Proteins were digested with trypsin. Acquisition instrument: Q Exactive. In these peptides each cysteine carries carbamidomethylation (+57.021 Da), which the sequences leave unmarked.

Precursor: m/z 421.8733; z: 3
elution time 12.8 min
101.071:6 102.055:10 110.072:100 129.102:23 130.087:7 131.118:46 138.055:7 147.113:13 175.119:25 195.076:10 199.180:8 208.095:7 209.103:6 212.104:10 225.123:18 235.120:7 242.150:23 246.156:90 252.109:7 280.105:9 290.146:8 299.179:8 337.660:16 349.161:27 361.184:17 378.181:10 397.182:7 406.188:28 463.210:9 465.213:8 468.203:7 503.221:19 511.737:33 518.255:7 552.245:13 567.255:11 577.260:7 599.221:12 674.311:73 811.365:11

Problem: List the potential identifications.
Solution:
  IQPNHPTDDAR 99%

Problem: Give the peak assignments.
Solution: 101.071 is imm Q, 110.072 is imm H, 175.119 is y1, 212.104 is internal-PN, 225.123 is b2-NH3, 235.120 is internal-HP, 242.150 is b2, 246.156 is y2, 252.109 is internal-NH, 337.660 is y6 2+, 349.161 is internal-PNH, 361.184 is y3, 397.182 is y7-H2O 2+, 406.188 is y7 2+, 463.210 is y8 2+, 503.221 is y9-NH3 2+, 511.737 is y9 2+, 567.255 is y10-NH3 2+, 577.260 is y5, 674.311 is y6, 811.365 is y7

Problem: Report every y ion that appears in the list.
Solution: y1, y2, y3, y5, y6, y7, y8 and y9.